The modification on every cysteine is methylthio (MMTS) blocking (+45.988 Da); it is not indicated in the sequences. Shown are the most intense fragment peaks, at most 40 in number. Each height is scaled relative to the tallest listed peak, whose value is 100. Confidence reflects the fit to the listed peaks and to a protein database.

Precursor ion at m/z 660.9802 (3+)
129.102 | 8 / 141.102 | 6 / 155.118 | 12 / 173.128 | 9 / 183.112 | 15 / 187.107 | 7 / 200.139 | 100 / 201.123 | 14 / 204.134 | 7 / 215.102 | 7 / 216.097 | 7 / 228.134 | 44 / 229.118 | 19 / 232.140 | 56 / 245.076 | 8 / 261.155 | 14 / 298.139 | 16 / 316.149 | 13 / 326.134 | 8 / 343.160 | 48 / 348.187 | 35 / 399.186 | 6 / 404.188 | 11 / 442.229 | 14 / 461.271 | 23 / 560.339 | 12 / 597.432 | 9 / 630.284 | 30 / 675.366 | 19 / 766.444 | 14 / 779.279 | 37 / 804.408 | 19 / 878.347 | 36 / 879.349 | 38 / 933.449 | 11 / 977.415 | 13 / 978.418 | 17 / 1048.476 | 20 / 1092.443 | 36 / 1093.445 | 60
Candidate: LDSITSTSQDEEDVLSGGK, probability 99%
Modified residues: none; Explained intensity: 27%; Cleavages seen: 11 of 18; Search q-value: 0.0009; Precursor neutral mass: 1979.919 Da; Residues whose order the peaks leave open: L1-D2, I4-Q9, G18-K19
Fragment matches:
y1-H2O+	129.102
y2-NH3+	187.107
a2+	201.123
y2+	204.134
b2+	229.118
y3+	261.155
b3-H2O+	298.139
b3+	316.149
y4+	348.187
y5+	461.271
y6+	560.339
y7+	675.366
y8+	804.408
b9+	933.449
b10+	1048.476

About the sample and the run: The sample comes from Marchantia polymorpha. Protease for the digest: trypsin. Fragmentation by HCD; spectra measured on Orbitrap Exploris 480.